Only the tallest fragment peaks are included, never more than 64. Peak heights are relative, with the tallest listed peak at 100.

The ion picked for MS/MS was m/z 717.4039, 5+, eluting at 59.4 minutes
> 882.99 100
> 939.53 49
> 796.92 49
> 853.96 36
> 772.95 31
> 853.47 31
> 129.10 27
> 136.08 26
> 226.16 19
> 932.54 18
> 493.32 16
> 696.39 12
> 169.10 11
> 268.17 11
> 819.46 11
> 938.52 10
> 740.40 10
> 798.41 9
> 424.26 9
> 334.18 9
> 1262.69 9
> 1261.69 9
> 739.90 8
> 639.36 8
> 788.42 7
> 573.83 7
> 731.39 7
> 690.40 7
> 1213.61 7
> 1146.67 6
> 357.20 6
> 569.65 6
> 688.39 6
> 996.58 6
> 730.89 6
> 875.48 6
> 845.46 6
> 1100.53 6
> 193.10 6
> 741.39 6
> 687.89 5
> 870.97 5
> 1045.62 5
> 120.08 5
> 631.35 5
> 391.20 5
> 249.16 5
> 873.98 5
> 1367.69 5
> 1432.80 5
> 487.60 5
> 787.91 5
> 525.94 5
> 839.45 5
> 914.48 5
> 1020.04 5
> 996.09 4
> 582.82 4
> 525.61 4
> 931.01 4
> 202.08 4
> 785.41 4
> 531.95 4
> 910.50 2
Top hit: PKPAVPMKPMSINSNLLGYIGIDTIIEQMRKK (prob. 90%)
PTMs: none | Chemical formula: C160H272N42O44S3 | Monoisotopic mass: 3581.9500 Da | Matched intensity: 83% | Backbone bonds with an ion: 18 of 31 | From protein: Neuronal-specific septin-3 (SEPTIN3, Q9UH03) | Organism: Homo sapiens | Observed mass: 3581.983 Da
Assignments: 690.40 is y5; 819.46 is y6; 932.54 is y7; 1045.62 is y8; 1146.67 is y9; 573.83 is y9^2; 1261.69 is y10; 631.35 is y10^2; 687.89 is y11^2; 772.95 is y13^2; 882.99 is y15^2; 939.53 is y16^2; 996.09 is y17^2; 226.16 is b2; 493.32 is b5; 582.82 is b11^2; 639.36 is b12^2; 696.39 is b13^2; 739.90 is b14^2; 796.92 is b15^2; 853.47 is b16^2; 938.52 is b18^2; 1020.04 is b19^2; 129.10 is y1-18; 873.98 is y15-18^2; 931.01 is y16-17^2; 730.89 is b14-18^2; 731.39 is b14-17^2; 787.91 is b15-18^2; 788.42 is b15-17^2; 169.10 is PA internal; 202.08 is NS internal; 268.17 is PAV internal; 334.18 is LGY internal; 357.20 is PMK internal; 391.20 is GYIG internal; 136.08 is immonium Y; 688.39 is y11^2+i; 740.40 is b14^2+i; 853.96 is b16^2+i; 1262.69 is y10+i

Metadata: The origin of the sample is Homo sapiens. Proteins were subjected to digestion with trypsin. The spectra were recorded with HCD fragmentation.